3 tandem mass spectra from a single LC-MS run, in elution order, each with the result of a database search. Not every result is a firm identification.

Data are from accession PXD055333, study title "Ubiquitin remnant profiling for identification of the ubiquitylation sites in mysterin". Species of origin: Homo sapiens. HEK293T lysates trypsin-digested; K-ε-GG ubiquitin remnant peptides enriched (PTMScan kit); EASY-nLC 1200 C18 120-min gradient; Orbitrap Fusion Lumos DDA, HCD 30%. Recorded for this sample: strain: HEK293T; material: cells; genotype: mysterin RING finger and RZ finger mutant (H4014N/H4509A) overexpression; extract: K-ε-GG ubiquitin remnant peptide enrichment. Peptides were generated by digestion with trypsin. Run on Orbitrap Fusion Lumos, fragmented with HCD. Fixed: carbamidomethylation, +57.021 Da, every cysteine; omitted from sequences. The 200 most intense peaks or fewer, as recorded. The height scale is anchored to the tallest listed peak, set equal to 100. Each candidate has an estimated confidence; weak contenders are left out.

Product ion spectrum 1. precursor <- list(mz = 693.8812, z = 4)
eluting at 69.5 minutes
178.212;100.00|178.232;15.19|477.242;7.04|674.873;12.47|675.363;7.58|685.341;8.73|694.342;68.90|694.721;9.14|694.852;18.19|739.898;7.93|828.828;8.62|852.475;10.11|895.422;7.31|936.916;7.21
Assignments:
y13(2+) 674.873
y16(2+) +LLE 852.475
b9-17(2+) 477.242
Match: NSDRTPLVSVLLEGPPHSGK[GG]TALAAK
Conf.: 0.50
Runners-up: NSDRTPLVSVLLEGPPHSGKTALAAK[GG] 0.10; anything else 0.40
Measured neutral mass: 2771.496 Da

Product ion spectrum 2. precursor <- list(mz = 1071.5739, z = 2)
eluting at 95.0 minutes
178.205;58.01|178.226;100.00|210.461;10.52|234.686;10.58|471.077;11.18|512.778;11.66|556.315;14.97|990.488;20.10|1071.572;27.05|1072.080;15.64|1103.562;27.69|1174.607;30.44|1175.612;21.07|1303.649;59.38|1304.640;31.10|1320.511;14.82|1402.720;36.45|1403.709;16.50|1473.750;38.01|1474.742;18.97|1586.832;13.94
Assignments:
y10 990.488
y11 +L 1103.562
y12 +A 1174.607
y13 +E 1303.649
y14 +V 1402.720
y15 +A 1473.750
y16 +L 1586.832
b4 556.315
p(2+) 1071.572
p(2+) isotope 1072.080
y12 isotope 1175.612
y15 isotope 1474.742
Match: AIEK[GG]LAVEALSSLDGDLAGR
Conf.: 0.90
Measured neutral mass: 2141.133 Da | Residues the ladder does not order: A1-K4, S11-R20

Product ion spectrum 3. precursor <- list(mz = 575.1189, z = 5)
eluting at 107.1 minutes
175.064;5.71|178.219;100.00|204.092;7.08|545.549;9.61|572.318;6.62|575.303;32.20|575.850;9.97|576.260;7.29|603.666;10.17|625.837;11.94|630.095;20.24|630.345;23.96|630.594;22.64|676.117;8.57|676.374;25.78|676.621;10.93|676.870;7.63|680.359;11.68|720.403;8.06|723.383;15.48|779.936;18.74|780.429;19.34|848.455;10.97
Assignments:
y12(2+) 723.383
y14(2+) +HL 848.455
y15(3+) +I 603.666
y17(3+) +TE 680.359
b7 720.403
Match: GLALHDILTEIHLFVHRVDFPSSVR
Conf.: 0.90
Measured neutral mass: 2870.558 Da | Residues the ladder does not order: G1-I7, T9-E10, H12-L13, F14-R25